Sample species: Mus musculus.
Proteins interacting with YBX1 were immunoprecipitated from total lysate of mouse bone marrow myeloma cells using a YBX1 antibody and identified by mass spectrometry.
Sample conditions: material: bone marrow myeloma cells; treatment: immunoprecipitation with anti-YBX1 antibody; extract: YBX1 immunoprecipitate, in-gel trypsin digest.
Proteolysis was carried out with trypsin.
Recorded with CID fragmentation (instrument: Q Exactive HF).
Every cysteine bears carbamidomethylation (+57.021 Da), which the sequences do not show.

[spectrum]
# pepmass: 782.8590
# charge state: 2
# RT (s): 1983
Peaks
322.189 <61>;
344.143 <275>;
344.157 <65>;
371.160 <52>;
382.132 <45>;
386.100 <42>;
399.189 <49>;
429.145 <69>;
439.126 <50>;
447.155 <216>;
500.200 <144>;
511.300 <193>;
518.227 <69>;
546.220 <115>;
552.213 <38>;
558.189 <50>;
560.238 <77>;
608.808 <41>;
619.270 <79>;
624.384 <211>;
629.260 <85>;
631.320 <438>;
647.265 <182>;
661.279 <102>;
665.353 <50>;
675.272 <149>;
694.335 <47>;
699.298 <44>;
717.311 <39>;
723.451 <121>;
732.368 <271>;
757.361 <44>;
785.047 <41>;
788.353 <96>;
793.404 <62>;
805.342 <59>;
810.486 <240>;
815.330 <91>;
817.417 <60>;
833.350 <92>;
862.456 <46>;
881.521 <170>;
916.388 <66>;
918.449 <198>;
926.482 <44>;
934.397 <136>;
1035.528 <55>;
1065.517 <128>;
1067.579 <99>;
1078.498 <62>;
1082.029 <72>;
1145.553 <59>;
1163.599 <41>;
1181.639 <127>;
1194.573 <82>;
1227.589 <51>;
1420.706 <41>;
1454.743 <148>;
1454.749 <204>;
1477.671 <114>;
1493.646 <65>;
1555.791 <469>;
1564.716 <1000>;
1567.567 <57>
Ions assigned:
y2 +FR: 322.189
y5 +PPD: 631.320
y6 +T: 732.368
y7 +W: 918.449
y8 +F: 1065.517
y9 +E: 1194.573
y12 +PGE: 1477.671
b4: 371.160
b5 +E: 500.200
b6 +F: 647.265
b7 +W: 833.350
b8 +T: 934.397
b6-H2O: 629.260
b7-H2O: 815.330
b8-H2O: 916.388
a6: 619.270
parent: 1564.716
PGEEF internal: 560.238
Rank 1: SPGEEFWTPPDFR - 99%
Monoisotopic mass: 1563.6994 Da | Cleavages seen: 7 of 12 | Precursor neutral mass: 1563.703 Da | Residues the ladder does not order: P2-E4, P9-D11, F12-R13